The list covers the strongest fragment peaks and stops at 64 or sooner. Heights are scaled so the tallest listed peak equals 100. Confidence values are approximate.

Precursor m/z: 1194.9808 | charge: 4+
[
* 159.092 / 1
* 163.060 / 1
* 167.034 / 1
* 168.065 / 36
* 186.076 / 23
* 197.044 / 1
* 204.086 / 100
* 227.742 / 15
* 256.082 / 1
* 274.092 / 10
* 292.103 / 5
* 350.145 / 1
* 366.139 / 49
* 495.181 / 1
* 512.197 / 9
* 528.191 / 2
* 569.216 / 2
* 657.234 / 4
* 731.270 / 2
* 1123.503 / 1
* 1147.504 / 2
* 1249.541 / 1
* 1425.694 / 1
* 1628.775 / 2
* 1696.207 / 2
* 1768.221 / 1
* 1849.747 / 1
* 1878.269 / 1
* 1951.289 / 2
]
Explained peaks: -
Plausible peptides: none found

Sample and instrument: Cleavage enzyme: trypsin. Spectra were acquired by HCD fragmentation.